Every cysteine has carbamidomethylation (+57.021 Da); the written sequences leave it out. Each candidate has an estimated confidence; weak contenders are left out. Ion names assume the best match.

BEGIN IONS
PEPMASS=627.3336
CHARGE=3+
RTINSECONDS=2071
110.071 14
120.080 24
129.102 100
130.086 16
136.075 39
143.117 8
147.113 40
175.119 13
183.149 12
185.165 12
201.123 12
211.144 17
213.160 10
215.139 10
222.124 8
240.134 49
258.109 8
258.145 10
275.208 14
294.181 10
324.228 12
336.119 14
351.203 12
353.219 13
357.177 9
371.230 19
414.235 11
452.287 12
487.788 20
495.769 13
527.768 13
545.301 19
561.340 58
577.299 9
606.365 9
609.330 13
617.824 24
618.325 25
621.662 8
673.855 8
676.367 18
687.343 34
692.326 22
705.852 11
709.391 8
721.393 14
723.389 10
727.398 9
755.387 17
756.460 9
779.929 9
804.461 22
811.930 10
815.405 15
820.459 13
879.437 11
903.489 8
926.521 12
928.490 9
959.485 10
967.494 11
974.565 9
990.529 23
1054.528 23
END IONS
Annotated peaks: y1 147.113, y2 275.208, y5 606.365, y6 721.393, y7 820.459, y8 967.494, y9 1054.528, y9 2+ 527.768, y10 2+ 577.299, y13 2+ 705.852, y14 2+ 755.387, y15 2+ 811.930, b2 258.145, b3 371.230, b7 727.398, y1-H2O 129.102, y1-NH3 130.086, y7-CH4SO 756.460, y9-CH4SO 990.529, y9-CH4SO 2+ 495.769, y10-CH4SO 2+ 545.301, y13-CH4SO 2+ 673.855, y14-CH4SO 2+ 723.389, y15-CH4SO 2+ 779.929, b2-H2O 240.134, b3-H2O 353.219, b4-H2O 452.287, b7-H2O 709.391, prec-NH3 3+ 621.662, int. EGA 258.109, int. VEGA 357.177
Matches: {"EKIVEGAVSM(ox)VDM(ox)ALKK": "99%"}
Modifications: oxidation on M10 and oxidation on M13 | Calculated monoisotopic mass: 1878.9795 Da | Mass error: -0.3 ppm | Intensity explained: 49% | Bonds covered: 11 of 16 | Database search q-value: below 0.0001 | Observed mass: 1878.979 Da | Stretches of unproven order: E1-K2, E5-A7, M13-L15

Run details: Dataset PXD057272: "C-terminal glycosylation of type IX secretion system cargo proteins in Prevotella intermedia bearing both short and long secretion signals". Sample organism: Prevotella intermedia ATCC 25611 = DSM 20706. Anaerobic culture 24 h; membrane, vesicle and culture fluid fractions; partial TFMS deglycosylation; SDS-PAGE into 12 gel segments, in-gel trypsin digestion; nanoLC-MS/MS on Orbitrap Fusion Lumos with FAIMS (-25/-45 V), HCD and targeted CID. Recorded for this sample: strain: ATCC 25611; medium: brain-heart infusion and tryptic soy broth with hemin, vitamin K and cysteine; time: 24 h growth. Digested with trypsin. Spectrometer: Orbitrap Fusion Lumos.